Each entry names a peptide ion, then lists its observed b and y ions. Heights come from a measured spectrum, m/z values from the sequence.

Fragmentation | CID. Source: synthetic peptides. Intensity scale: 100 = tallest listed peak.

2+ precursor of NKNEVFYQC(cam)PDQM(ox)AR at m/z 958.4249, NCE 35
357.188 4 b(3)+
393.191 3 y(3)+
447.184 1 y(7)++
486.231 8 b(4)+
512.248 1 b(8)++
521.250 44 y(4)+
585.299 24 b(5)+
592.264 1 b(9)++
636.277 3 y(5)+
698.304 3 b(11)++
715.813 11 y(11)++
732.367 25 b(6)+
733.330 80 y(6)+
762.333 2 b(12)++
780.334 2 y(12)++
835.851 1 b(13)++
837.356 4 y(13)++
871.369 1 b(14)++
893.360 89 y(7)+
895.431 47 b(7)+
901.403 8 y(14)++
1021.419 53 y(8)+
1023.489 43 b(8)+
1183.520 42 b(9)+
1184.482 94 y(9)+
1280.573 1 b(10)+
1331.551 100 y(10)+
1395.600 46 b(11)+
1430.619 33 y(11)+
1523.658 7 b(12)+
1559.662 13 y(12)+
1670.694 3 b(13)+
1673.705 19 y(13)+
1741.731 6 b(14)+

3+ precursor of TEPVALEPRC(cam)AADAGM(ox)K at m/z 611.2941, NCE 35
231.098 9 b(2)+
269.121 1 y(5)++
294.148 1 y(2)+
328.150 1 b(3)+
340.158 1 y(7)++
351.170 1 y(3)+
420.173 1 y(8)++
422.207 2 y(4)+
427.219 1 b(4)+
497.272 2 b(9)++
498.223 2 y(9)++
498.256 2 b(5)+
546.750 8 y(10)++
577.287 1 b(10)++
648.324 1 b(12)++
667.813 4 y(12)++
679.308 1 y(7)+
703.332 3 y(13)++
705.838 1 b(13)++
740.383 2 b(7)+
741.356 1 b(14)++
752.866 2 y(14)++
769.867 1 b(15)++
801.392 100 y(15)++
837.435 1 b(8)+
839.339 1 y(8)+
843.385 1 b(16)++
865.914 1 y(16)++
993.536 1 b(9)+
995.440 1 y(9)+
1092.492 1 y(10)+

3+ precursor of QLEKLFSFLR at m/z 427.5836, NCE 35
144.605 1 y(2)++
175.119 3 y(1)+
218.139 4 y(3)++
242.150 3 b(2)+
250.147 1 b(4)++
261.655 20 y(4)++
288.203 24 y(2)+
306.689 1 b(5)++
335.190 19 y(5)++
380.224 7 b(6)++
391.732 11 y(6)++
423.740 1 b(7)++
435.271 28 y(3)+
455.779 15 y(7)++
497.274 1 b(8)++
499.287 1 b(4)+
520.300 39 y(8)++
522.303 100 y(4)+
553.816 1 b(9)++
576.842 6 y(9)++
612.372 1 b(5)+
669.372 14 y(5)+
759.440 1 b(6)+
782.456 2 y(6)+
846.472 1 b(7)+
993.540 1 b(8)+

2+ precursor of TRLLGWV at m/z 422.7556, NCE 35
258.156 6 b(2)+
304.166 9 y(2)+
361.187 23 y(3)+
364.216 92 b(6)++
371.240 6 b(3)+
372.232 1 y(6)++
474.271 4 y(4)+
484.324 45 b(4)+
541.346 11 b(5)+
587.355 8 y(5)+
727.425 100 b(6)+
743.456 1 y(6)+

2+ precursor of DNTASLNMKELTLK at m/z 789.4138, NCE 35
230.077 12 b(2)+
260.197 21 y(2)+
331.125 29 b(3)+
361.245 38 y(3)+
402.162 13 b(4)+
431.757 2 y(7)++
474.329 52 y(4)+
488.232 5 b(9)++
489.194 16 b(5)+
545.320 9 y(9)++
588.836 22 y(10)++
602.278 19 b(6)+
603.371 62 y(5)+
609.295 5 b(11)++
659.819 11 b(12)++
674.879 19 y(12)++
716.321 25 b(7)+
716.361 25 b(13)++
731.466 59 y(6)+
731.900 59 y(13)++
847.361 21 b(8)+
862.507 34 y(7)+
975.456 4 b(9)+
976.550 100 y(8)+
1089.634 50 y(9)+
1104.499 25 b(10)+
1176.666 77 y(10)+
1217.583 10 b(11)+
1247.703 21 y(11)+
1318.631 15 b(12)+
1348.750 3 y(12)+
1431.715 3 b(13)+